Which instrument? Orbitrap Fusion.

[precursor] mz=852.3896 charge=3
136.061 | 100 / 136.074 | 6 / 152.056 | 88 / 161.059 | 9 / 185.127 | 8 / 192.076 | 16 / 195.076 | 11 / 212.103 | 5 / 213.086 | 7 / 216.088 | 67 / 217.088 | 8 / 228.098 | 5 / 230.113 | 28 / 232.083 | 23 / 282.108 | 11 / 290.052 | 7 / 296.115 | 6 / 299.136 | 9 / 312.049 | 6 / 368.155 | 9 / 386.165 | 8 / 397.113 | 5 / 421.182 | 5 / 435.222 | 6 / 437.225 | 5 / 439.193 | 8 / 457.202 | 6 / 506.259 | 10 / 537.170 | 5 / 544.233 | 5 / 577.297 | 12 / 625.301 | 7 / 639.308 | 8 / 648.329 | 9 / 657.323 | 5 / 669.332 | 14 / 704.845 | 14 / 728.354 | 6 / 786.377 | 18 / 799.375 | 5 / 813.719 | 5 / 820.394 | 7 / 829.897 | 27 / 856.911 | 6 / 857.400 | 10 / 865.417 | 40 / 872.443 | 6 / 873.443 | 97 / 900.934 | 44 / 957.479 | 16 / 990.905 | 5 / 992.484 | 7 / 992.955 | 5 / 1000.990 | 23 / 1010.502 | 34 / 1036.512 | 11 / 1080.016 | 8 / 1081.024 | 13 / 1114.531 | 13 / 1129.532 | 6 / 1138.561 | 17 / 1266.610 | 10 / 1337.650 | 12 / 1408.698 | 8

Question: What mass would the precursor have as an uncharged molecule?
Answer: Neutral mass: 2554.147 Da; formula: (m/z − 1.00728) × 3.

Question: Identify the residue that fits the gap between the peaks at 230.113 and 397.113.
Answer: The separation is 167.000, consistent with serine (S) with phosphorylation at residue mass 166.998.

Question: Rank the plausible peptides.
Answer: TQS(+79.97)SASLAASYAAQQHPQAAASYR(+10.01)
ID confidence: high, 95%

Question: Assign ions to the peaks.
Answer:
  136.074 Y immonium
  185.127 y_1
  212.103 b_2-H2O
  213.086 b_2-NH3
  230.113 b_2
  299.136 b_3-H3PO4
  386.165 b_4-H3PO4
  397.113 b_3
  435.222 y_3
  437.225 y_8++
  457.202 b_5-H3PO4
  506.259 y_4
  537.170 b_5-H2O
  544.233 b_6-H3PO4
  577.297 y_5
  625.301 y_11-NH3++
  648.329 y_6
  657.323 b_7-H3PO4
  669.332 y_12++
  704.845 y_13++
  728.354 b_8-H3PO4
  786.377 y_14++
  829.897 y_15++
  856.911 y_16-NH3++
  857.400 y_16-NH3++ isotope
  865.417 y_16++
  873.443 y_8
  900.934 y_17++
  957.479 y_18++
  992.484 y_9-H2O
  1000.990 y_19++
  1010.502 y_9
  1036.512 y_20++
  1080.016 y_21++
  1114.531 y_22-H3PO4++
  1138.561 y_10
  1266.610 y_11
  1337.650 y_12
  1408.698 y_13

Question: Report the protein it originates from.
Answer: RNA-binding protein 14 (RBM14, Q96PK6), residues 518 to 541.

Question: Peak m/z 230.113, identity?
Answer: Identity of m/z 230.113: b_2 - the first 2 residues (TQ), charge 1+.